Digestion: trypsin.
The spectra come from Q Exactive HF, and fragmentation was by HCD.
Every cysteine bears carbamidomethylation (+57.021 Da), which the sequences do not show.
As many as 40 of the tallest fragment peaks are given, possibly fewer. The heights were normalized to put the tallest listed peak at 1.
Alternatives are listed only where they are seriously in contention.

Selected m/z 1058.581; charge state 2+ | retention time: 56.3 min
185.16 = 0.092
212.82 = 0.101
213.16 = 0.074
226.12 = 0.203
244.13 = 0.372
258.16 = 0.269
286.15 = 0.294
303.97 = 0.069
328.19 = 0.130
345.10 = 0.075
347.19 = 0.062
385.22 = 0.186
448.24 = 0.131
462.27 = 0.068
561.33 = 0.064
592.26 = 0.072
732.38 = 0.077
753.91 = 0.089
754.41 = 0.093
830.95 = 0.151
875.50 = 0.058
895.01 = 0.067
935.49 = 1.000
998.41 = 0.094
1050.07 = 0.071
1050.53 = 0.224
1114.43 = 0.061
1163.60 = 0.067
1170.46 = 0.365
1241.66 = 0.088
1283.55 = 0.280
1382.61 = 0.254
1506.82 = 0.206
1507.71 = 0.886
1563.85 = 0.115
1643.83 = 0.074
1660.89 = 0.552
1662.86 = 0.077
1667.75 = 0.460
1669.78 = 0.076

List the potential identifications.
VLDKPGPPAGPLEINGLTAEK, 90%

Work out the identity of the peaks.
347.19	y3
448.24	y4
561.33	y5
732.38	y7
1241.66	y12
1506.82	y15
753.91	y15++
1563.85	y16
1660.89	y17
830.95	y17++
895.01	y18++
213.16	b2
328.19	b3
875.50	b9
185.16	a2
1050.07	p-NH3++
226.12	int PAG
754.41	y15++ iso1

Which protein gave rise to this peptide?
Titin (Ttn, A2ASS6), residues 27668 to 27688.

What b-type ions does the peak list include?
b2, b3 and b9.

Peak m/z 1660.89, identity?
That peak, m/z 1660.89, is y17: the last 17 residues (PGPPAGPLEINGLTAEK), charge 1+.

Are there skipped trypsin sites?
None.